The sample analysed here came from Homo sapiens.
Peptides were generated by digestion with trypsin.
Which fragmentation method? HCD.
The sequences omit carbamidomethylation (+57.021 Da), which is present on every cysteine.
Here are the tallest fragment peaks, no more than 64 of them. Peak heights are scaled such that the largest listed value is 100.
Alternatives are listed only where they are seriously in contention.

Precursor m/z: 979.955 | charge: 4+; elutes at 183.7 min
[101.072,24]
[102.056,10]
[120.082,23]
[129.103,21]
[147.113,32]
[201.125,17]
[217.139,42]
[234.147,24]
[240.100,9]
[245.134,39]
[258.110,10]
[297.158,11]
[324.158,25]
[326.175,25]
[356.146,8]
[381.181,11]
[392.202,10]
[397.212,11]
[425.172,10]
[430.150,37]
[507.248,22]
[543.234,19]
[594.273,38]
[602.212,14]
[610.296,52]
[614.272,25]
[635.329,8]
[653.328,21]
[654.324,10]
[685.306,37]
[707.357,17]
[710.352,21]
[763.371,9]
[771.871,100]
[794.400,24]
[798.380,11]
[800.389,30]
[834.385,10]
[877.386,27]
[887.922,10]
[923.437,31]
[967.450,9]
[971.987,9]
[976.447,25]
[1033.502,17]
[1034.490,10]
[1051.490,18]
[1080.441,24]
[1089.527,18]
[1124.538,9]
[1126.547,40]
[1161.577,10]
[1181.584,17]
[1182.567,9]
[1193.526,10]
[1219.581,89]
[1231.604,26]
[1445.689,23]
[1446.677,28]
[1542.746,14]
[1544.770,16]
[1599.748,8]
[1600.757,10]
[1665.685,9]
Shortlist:
* MLFSPEEMDLSQEQPLDAQQGPPEPAQESLSGSESK | 0.99
PTMs: none
Source protein: Prolyl 3-hydroxylase 1 (P3H1, Q32P28)
Location: 696-731
Order not fixed by the main ion series: M1-L2, S4-E7, M8-D9, S11-Q14, P15-Q20, P23-E24, P25-A26, G32-E34
Explained peaks: Imm-Q (101.072); Imm-E (102.056); Imm-F (120.082); y(1)-H2O (129.103); y(1) (147.113); internal LS (201.125); a(2) (217.139); y(2) (234.147); internal QE-H2O (240.100); b(2) (245.134); internal QE (258.110); internal PAQ (297.158); internal PPE (324.158); internal PLD (326.175); internal PEE (356.146); internal GPPE (381.181); b(3) (392.202); internal PLDA (397.212); y(5) (507.248); y(6) (594.273); internal PEEMD (602.212); y(12)(2+) (610.296); internal PLDAQQ (653.328); y(7) (707.357); y(15)(2+) (771.871); y(8) (794.400); y(16)(2+) (800.389); b(7) (834.385); y(9) (923.437); y(10) (1051.490); b(9) (1080.441); y(22)(2+) (1126.547); y(23)-H2O(2+) (1181.584); b(10) (1193.526); y(12) (1219.581); y(14) (1445.689); y(15) (1542.746); y(16) (1599.748); y(16) iso1 (1600.757); b(14) (1665.685)